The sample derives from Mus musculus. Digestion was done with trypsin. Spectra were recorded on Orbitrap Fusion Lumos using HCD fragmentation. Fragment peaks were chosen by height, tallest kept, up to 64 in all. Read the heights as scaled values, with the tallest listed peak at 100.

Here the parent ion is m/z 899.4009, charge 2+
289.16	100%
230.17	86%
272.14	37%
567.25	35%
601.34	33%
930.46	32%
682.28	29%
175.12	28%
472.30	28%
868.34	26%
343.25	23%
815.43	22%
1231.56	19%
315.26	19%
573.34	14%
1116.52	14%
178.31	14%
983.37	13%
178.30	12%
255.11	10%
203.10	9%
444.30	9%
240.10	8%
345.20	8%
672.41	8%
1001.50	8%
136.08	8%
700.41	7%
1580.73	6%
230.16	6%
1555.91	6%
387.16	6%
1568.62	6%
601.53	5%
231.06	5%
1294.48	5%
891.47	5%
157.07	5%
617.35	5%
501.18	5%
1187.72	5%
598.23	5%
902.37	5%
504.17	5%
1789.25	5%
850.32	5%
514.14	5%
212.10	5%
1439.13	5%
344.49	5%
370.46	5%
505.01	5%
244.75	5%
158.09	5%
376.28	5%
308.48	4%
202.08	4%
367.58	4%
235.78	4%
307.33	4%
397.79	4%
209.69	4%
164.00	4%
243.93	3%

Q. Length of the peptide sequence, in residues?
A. 13 residues.

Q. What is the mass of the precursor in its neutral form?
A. Subtract 1.00728 from the m/z and multiply the result by 2: 1796.787 Da.

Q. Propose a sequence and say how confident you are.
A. [TMT6plex]-LEEVDDADDYDNR, 99%

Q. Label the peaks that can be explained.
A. 175.12 is y1; 289.16 is y2; 567.25 is y4; 682.28 is y5; 868.34 is y7; 983.37 is y8; 343.25 is b1; 472.30 is b2; 601.34 is b3; 700.41 is b4; 815.43 is b5; 930.46 is b6; 1001.50 is b7; 1116.52 is b8; 1231.56 is b9; 158.09 is y1-17; 272.14 is y2-17; 387.16 is y3-17; 315.26 is a1; 444.30 is a2; 573.34 is a3; 672.41 is a4; 231.06 is int(DD); 136.08 is immonium Y; 230.17 is tag ion

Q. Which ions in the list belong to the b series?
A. b1, b2, b3, b4, b5, b6, b7, b8 and b9.

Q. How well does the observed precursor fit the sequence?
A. The computed m/z is 899.4025; the error is therefore -1.7 ppm.